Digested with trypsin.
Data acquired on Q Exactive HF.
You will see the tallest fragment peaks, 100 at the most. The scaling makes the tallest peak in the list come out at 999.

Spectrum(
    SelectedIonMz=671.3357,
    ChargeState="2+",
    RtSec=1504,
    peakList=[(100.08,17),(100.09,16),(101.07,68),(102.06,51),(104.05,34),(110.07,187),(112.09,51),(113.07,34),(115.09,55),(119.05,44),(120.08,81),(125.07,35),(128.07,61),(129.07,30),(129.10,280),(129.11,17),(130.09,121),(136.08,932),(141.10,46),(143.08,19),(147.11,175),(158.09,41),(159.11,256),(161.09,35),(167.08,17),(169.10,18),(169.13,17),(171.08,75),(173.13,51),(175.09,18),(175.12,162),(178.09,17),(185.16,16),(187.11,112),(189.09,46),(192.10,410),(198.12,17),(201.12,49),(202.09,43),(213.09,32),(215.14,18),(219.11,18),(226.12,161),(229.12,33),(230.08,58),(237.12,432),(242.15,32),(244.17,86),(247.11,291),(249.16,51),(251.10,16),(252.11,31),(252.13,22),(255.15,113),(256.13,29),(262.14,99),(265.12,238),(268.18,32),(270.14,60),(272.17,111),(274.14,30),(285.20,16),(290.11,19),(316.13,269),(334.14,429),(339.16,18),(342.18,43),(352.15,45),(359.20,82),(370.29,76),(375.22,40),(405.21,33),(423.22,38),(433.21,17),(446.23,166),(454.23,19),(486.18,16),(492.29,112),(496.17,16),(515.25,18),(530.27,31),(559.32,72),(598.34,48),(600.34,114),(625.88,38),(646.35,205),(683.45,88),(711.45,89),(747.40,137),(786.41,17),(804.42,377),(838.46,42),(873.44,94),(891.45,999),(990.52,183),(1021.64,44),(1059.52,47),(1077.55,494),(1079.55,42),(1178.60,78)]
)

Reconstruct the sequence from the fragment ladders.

The precursor m/z of 671.3357 at charge 2+ translates to a neutral mass of 1340.657 Da.

y ions read from the C-terminal end; the starting point is water plus a proton (19.018):
y1 175.12: +156.10 = R
y2 272.17: +97.05 = P
y3 359.20: +87.03 = S
y4 446.23: +87.03 = S
y5 559.32: +113.09 = L/I
y6 646.35: +87.03 = S
y7 747.40: +101.05 = T
y8 804.42: +57.02 = G
y9 891.45: +87.03 = S
y10 990.52: +99.07 = V
y11 1077.55: +87.03 = S
y12 1178.60: +101.05 = T
Subtracting the last y ion from MH+: 163.06 = Y

Beginning at a proton (1.007), read the b ions from the N-terminus:
b2 265.12: +264.11 = a gap that fits T + Y (order open)
b3 352.15: +87.03 = S

The match is YTSVSGTSLSSPR (calculated mass 1340.657 Da). The masses do not tell L from I, so that choice is not read from the ladders.

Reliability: 99%
Fragment matches: 112.09 = immonium R-NH3; 129.11 = immonium R; 136.08 = immonium Y; 158.09 = y1-NH3; 159.11 = int SV-CO; 161.09 = int TS-CO; 169.10 = int SV-H2O; 171.08 = int TS-H2O; 173.13 = int SL-CO; 175.12 = y1; 187.11 = int SV; 189.09 = int TS; 201.12 = int SL; 237.12 = a2; 247.11 = b2-H2O; 255.15 = y2-NH3; 256.13 = int SVS-H2O; 265.12 = b2; 272.17 = y2; 274.14 = int SVS; 334.14 = b3-H2O; 342.18 = y3-NH3; 352.15 = b3; 359.20 = y3; 433.21 = b4-H2O; 446.23 = y4; 530.27 = y11-H2O++; 559.32 = y5; 646.35 = y6; 747.40 = y7; 786.41 = y8-H2O; 804.42 = y8; 873.44 = y9-H2O; 891.45 = y9; 990.52 = y10; 1077.55 = y11; 1178.60 = y12